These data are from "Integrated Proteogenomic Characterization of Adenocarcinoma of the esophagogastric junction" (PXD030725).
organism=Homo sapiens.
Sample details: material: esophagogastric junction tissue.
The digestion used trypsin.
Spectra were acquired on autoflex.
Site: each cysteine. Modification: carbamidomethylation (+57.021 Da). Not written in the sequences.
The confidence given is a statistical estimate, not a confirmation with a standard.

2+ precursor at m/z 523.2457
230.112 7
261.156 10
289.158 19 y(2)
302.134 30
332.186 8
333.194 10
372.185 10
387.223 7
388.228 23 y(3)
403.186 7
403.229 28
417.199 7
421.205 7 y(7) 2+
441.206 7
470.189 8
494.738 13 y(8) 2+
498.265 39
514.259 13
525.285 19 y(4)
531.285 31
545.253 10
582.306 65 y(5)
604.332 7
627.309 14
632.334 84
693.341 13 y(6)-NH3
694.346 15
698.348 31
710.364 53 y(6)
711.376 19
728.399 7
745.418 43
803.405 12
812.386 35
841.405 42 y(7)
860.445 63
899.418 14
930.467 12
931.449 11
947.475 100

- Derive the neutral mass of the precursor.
  1044.477 Da, which is the difference m/z − 1.00728 multiplied by 2.

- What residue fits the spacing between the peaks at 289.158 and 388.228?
  The distance between the peaks is 99.070, which fits the residue mass of valine (V), 99.068.

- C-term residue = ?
  Arginine, symbol R.

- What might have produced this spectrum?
  GFMQGHVNR, probability 0.99
Looks chimeric with: VSDLTQAANK (2+), giving y(2) 261.156, b(3) 302.134, y(4) 403.229, y(5) 531.285, y(6) 632.334, y(7) 745.418, y(8) 860.445, y(9) 947.475